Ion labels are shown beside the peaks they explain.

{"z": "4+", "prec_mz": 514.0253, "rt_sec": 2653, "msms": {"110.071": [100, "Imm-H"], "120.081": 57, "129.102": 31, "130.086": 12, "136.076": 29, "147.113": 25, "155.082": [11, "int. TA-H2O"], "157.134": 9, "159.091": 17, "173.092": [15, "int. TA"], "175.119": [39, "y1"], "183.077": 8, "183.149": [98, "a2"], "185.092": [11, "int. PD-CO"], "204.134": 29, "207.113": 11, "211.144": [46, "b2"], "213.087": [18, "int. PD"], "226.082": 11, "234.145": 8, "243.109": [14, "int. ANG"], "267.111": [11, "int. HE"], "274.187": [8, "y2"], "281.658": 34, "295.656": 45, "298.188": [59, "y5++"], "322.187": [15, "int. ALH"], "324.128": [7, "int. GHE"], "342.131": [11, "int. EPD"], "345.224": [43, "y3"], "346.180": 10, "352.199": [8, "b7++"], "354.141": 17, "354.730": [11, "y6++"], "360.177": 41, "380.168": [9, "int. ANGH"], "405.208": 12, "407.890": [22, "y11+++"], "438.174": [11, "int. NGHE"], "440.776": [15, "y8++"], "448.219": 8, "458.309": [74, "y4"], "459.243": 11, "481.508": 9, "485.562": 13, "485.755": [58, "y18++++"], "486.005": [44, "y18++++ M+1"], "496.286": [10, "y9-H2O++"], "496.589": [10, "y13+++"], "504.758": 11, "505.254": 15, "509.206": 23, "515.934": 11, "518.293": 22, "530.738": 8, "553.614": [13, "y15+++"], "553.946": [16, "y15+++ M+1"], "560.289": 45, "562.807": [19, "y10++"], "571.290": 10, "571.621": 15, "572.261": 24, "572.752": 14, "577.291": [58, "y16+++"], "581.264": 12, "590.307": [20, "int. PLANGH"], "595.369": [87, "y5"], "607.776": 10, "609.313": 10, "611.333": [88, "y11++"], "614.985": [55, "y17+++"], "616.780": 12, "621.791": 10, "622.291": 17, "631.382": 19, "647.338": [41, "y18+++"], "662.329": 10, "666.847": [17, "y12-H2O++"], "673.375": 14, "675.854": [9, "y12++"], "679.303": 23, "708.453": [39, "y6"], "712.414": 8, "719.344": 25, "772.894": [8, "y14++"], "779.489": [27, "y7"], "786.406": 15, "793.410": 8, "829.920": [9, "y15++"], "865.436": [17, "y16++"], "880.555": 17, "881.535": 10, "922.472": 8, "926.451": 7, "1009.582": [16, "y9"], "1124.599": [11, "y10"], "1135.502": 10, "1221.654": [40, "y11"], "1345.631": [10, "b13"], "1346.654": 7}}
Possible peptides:
1. IPLANGHEPDETALHLAVR 0.99
Modifications: none
Chemical formula: C90H145N27O28
Monoisotopic mass: 2052.0752 Da
Share of listed intensity explained: 61%
Precursor neutral mass: 2052.072 Da
Stretches of unproven order: none

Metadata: The study's record names Homo sapiens and Mus musculus. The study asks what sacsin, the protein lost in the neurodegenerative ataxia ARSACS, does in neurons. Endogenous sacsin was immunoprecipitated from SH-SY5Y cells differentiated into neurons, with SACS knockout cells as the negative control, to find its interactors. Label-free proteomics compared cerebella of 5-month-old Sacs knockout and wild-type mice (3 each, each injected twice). Sample conditions: strain: C57BL/6; material: cerebellum; genotype: wild type; extract: whole tissue lysate (8 M urea); method: Orbitrap Exploris 480. Proteins were subjected to digestion with trypsin. MS2 fragmentation method: HCD.